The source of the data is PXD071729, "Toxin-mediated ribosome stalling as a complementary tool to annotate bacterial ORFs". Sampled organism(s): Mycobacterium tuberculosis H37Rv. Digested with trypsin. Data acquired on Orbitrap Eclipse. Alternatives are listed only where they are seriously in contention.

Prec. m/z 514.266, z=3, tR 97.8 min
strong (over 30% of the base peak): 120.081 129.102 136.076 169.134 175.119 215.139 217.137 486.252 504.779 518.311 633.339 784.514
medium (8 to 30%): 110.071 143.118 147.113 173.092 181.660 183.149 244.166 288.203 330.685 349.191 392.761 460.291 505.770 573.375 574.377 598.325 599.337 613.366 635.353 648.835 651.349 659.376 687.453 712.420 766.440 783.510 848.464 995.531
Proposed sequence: LMTAEFSKDPVFR 99%
PTMs: none; Theoretical neutral mass: 1539.7755 Da; Intensity explained: 30%; Backbone bonds with an ion: 6 of 12; Species: Mycobacterium tuberculosis; Neutral mass: 1539.776 Da; Residues the ladder does not order: L1-M2, T3-E5, S7-K8, P10-F12
Peaks accounted for:
120.081 imm F
175.119 y1
217.137 a2
518.311 y4
633.339 y5
648.835 y11++
848.464 y7
995.531 y8